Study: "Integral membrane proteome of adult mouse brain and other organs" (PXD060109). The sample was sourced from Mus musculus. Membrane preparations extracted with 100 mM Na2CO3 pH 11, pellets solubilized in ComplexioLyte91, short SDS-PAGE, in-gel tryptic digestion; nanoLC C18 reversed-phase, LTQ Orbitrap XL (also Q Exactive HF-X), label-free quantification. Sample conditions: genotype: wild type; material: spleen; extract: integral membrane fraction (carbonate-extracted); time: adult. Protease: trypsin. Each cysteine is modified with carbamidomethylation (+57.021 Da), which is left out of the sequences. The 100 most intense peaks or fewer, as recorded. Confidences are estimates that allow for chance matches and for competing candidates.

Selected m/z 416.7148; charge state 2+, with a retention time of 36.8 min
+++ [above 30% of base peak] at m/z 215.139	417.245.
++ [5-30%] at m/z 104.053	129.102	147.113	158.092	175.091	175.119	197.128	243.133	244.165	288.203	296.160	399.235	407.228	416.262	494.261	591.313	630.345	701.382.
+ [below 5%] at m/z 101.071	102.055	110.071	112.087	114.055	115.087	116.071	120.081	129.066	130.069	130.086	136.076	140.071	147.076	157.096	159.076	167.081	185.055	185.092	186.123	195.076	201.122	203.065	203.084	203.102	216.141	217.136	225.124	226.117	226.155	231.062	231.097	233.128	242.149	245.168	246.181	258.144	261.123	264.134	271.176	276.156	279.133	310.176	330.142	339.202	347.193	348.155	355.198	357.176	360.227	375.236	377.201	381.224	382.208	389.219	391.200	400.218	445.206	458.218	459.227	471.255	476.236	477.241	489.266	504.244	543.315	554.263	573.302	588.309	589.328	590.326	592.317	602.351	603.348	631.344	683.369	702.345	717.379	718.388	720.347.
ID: MASGLEPK
Posterior probability: 0.98
Modified residues: none
Monoisotopic mass: 831.4160 Da
Mass error: -1.2 ppm
Bonds covered: 5 of 7
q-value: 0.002
Explained peaks:
102.055 → Imm-E
104.053 → Imm-M
129.102 → y1-H2O
130.086 → y1-NH3
147.113 → y1
175.091 → a2
203.084 → b2
226.155 → y2-H2O
244.165 → y2
245.168 → y2 isotope
355.198 → y3-H2O
543.315 → y5
630.345 → y6
631.344 → y6 isotope
683.369 → y7-H2O
701.382 → y7